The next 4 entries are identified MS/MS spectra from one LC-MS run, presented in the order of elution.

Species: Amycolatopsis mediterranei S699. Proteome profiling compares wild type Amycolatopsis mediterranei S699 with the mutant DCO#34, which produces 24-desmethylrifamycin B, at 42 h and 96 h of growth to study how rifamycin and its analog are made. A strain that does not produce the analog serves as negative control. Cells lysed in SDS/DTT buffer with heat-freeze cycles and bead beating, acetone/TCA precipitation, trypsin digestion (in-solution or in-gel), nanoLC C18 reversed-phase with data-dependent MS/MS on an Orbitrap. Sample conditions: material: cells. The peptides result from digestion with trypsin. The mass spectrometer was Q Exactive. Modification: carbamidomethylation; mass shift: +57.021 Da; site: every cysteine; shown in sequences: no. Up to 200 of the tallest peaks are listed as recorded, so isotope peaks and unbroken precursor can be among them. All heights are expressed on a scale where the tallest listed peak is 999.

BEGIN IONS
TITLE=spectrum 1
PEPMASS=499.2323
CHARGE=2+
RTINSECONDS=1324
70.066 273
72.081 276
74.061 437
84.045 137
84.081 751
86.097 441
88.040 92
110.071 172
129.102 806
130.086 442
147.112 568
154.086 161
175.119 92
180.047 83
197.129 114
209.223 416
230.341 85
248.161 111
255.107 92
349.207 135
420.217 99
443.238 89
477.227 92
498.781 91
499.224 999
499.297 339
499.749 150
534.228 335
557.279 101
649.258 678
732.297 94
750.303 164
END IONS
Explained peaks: y1-H2O = 129.102, K-NH3 immonium = 84.081, b5 = 649.258, y1 = 147.112, y1-NH3 = 130.086, T immonium = 74.061, b4 = 534.228, b6 = 750.303, y3 = 349.207, y2 = 248.161, b6-H2O = 732.297, b2-NH3 = 255.107, a1 = 88.040
Match: DRFDDTTK
Certainty: very strong
Elemental formula: C41H64N12O17
Explained intensity: 53%
Precursor neutral mass: 996.450 Da

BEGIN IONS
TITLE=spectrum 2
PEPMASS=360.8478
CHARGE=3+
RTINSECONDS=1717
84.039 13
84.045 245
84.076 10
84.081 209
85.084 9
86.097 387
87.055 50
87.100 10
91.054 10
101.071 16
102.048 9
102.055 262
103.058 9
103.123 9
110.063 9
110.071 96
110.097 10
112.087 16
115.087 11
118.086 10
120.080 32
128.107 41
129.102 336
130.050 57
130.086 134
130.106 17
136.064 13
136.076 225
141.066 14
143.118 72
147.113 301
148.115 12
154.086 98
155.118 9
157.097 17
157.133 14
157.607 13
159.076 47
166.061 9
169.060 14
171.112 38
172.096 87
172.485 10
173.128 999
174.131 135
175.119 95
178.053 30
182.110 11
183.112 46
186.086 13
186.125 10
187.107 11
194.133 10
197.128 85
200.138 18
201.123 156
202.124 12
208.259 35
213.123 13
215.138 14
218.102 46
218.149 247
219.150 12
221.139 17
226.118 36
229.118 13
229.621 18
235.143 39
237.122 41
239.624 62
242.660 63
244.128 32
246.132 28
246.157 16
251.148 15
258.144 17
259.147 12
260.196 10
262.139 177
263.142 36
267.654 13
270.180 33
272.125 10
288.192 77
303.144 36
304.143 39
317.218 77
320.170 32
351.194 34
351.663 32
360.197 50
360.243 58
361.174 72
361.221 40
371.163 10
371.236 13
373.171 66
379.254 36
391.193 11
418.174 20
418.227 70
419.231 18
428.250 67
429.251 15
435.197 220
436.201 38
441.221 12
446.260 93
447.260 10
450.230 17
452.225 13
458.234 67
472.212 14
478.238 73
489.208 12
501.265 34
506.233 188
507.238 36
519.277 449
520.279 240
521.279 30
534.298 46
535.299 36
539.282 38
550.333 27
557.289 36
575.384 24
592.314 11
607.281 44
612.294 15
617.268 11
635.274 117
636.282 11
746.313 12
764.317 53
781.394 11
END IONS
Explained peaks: y1-H2O = 129.102, y1 = 147.113, E immonium = 102.055, y2 = 218.149, E-H2O immonium = 84.045, Y immonium = 136.076, b3 = 435.197, K-NH3 immonium = 84.081, b4 = 506.233, y2-NH3 = 201.123, y1-NH3 = 130.086, b5 = 635.274, y4 = 446.260, y3 = 317.218, a4 = 478.238, y4-H2O = 428.250, b6 = 764.317, b3++ = 218.102, a5 = 607.281, b3 isotope = 436.201, b4 isotope = 507.238, b2-NH3 = 303.144, y5-H2O = 557.289, b2 = 320.170, b3-NH3 = 418.174, y2-H2O = 200.138, y8-H2O++ = 450.230, y1-H2O isotope = 130.106, R-NH3 immonium = 112.087, y4-H2O isotope = 429.251, internal RDAE = 472.212, y1 isotope = 148.115, y2 isotope = 219.150, y2-NH3 isotope = 202.124, b4-NH3 = 489.208, b6-H2O = 746.313, b5 isotope = 636.282, b5-H2O = 617.268, y4 isotope = 447.260, E immonium isotope = 103.058, K-NH3 immonium isotope = 85.084
Match: YRDAEEVAK
Certainty: very strong
Elemental formula: C46H73N13O17
Explained intensity: 41%
Precursor neutral mass: 1079.522 Da

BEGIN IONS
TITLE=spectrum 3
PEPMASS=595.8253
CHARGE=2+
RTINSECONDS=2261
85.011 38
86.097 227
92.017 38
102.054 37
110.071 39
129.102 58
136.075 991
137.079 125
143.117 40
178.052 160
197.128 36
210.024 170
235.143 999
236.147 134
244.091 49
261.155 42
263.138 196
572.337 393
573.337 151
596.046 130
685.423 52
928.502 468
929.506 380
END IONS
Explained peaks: a2 = 235.143, Y immonium = 136.075, y9 = 928.502, y5 = 572.337, y9 isotope = 929.506, L/I immonium = 86.097, b2 = 263.138, y5 isotope = 573.337, a2 isotope = 236.147, Y immonium isotope = 137.079, y1-H2O = 129.102, y6 = 685.423, internal GGE = 244.091, y2 = 261.155, E immonium = 102.054
Match: YVGGELPTLNK
Certainty: strong
Elemental formula: C54H87N13O17
Explained intensity: 87%
Precursor neutral mass: 1189.636 Da

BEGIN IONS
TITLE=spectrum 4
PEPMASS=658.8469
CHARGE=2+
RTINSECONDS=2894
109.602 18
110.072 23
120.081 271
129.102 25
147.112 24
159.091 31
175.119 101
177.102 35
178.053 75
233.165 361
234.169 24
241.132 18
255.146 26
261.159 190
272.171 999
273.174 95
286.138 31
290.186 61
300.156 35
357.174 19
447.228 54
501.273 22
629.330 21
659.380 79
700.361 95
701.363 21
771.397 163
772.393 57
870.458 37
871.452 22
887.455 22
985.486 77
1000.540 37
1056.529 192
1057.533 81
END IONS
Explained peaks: y2 = 272.171, a2 = 233.165, F immonium = 120.081, y10 = 1056.529, b2 = 261.159, y7 = 771.397, y1 = 175.119, y2 isotope = 273.174, y6 = 700.361, y10 isotope = 1057.533, y9 = 985.486, y7 isotope = 772.393, b4 = 447.228, y8 = 870.458, internal LAD = 300.156, internal ADV = 286.138, y2-NH3 = 255.146, a2 isotope = 234.169, y5 = 629.330, y6 isotope = 701.363, internal ADVA = 357.174
Match: FLADVAAELDPR
Certainty: very strong
Elemental formula: C59H93N15O19
Explained intensity: 86%
Precursor neutral mass: 1315.679 Da